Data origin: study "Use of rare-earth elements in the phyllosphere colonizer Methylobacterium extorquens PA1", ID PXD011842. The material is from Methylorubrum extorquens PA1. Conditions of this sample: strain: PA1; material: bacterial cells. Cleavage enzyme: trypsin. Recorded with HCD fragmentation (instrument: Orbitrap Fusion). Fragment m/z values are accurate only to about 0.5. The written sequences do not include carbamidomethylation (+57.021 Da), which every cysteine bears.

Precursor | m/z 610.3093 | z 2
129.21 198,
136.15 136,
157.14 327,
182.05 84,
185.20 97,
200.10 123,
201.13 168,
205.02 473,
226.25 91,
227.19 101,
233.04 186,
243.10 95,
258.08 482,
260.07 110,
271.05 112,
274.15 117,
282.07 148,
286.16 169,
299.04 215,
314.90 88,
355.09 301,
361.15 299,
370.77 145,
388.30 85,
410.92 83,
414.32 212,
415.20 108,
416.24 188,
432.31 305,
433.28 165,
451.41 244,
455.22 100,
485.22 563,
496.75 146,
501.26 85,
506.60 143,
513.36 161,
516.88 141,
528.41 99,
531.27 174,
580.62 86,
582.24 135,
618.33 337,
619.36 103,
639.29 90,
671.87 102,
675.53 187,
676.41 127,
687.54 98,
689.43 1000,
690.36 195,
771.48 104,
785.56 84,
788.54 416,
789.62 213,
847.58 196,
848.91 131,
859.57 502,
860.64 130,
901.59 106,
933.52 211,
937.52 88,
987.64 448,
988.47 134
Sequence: TMQAVASDLQR (99%)
Modifications: none
Elemental formula: C49H86N16O18S
Error: +1.1 ppm
Intensity explained: 49%
Cleavages seen: 6 of 10
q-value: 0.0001
Assignments: y3 = 416.24; y5 = 618.33; y6 = 689.43; y7 = 788.54; y8 = 859.57; y9 = 987.64; b2 = 233.04; b3 = 361.15; b4 = 432.31; y1-H2O = 157.14; y2-NH3 = 286.16; y7-NH3 = 771.48; b4-H2O = 414.32; a2 = 205.02; b5-H2O or y4-H2O = 513.36; y4 or b5 = 531.27; y5 13C = 619.36; y6 13C = 690.36; y7 13C = 789.62; y8 13C = 860.64; y9 13C = 988.47